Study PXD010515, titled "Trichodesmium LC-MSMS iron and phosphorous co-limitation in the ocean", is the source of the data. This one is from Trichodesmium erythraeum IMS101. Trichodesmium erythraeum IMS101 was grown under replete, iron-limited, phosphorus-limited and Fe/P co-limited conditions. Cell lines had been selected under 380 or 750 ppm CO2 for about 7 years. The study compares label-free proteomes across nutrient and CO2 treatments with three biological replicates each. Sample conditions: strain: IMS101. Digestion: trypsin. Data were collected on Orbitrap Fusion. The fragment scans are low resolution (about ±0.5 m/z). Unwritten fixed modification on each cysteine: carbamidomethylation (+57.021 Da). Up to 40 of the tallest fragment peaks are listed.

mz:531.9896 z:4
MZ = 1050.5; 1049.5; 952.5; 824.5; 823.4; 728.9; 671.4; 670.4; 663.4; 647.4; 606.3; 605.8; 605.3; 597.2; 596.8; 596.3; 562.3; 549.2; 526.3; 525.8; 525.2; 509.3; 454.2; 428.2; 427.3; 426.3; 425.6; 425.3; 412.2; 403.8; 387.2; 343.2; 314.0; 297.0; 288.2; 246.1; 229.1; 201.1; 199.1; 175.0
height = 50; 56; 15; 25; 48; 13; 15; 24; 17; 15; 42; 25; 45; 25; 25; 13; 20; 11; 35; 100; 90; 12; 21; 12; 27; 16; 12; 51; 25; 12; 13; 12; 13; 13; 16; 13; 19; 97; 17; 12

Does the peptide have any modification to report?
Yes. To report: oxidation on M7.

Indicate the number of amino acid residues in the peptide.
The peptide is 17 residues long.

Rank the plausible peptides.
#1 DLQANQM(ox)VCPECTHHIR (99%)

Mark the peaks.
288.2 y2+; 425.3 y3+; 562.3 y4+; 663.4 y5+; 823.4 y6+; 412.2 y6++; 952.5 y7+; 1049.5 y8+; 605.3 y9++; 229.1 b2+; 670.4 b6+; 596.3 y9-H2O++; 201.1 a2+; 525.2 y8++ or b5-NH3+; 824.5 y6+ M+1

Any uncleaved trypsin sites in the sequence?
No missed sites.

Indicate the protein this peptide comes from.
Acetyl-coenzyme A carboxylase carboxyl transferase subunit beta (accD, Q111F1), residues 44 to 60.

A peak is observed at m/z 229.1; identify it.
The signal at m/z 229.1 is annotated b2+: the first 2 residues (DL), charge 1+.

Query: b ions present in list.
b2 and b6.